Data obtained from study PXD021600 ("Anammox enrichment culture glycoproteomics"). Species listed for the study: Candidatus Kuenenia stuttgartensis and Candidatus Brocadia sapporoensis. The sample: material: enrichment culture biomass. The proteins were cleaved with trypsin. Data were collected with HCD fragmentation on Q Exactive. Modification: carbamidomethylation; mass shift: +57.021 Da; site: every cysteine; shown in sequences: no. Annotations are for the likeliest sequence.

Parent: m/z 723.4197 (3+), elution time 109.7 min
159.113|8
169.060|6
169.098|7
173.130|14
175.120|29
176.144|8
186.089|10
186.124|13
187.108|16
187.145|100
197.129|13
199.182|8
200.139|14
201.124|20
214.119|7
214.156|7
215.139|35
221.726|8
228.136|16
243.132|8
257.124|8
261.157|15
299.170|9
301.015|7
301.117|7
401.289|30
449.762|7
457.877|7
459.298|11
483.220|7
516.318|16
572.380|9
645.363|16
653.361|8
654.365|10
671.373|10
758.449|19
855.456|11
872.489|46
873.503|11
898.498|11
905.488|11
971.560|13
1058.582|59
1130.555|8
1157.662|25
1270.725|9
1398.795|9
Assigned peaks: y1+ +R (175.120); y3+ +LL (401.289); y4+ +D (516.318); y5+ +E (645.363); y6+ +L (758.449); y7+ +N (872.489); y8+ +V (971.560); y9+ +S (1058.582); y10+ +V (1157.662); y11+ +I (1270.725); y12+ +Q (1398.795); b2+ +TI (215.139); b7+ (671.373); b9+ +VQ (898.498); y7-NH3+ (855.456); b2-H2O+ (197.129); b7-H2O+ (653.361); a2+ (187.145); int VS-CO (159.113); int VS-H2O (169.098); int IS-CO (173.130); int GQ (186.089); int VN-CO (186.124); int VS (187.108); int VQ-CO (200.139); int IS (201.124); int VN (214.119); int VQ (228.136); int GQA (257.124); int LGQ (299.170)
Match: TISLGQAVQIVSVNLEDLLR
Estimated probability: 99%
Lower-ranked matches: nothing close
Mods: none
Monoisotopic mass: 2167.2212 Da
Intensity explained: 79%
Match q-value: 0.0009
Residues whose order the peaks leave open: T1-I2, S3-A7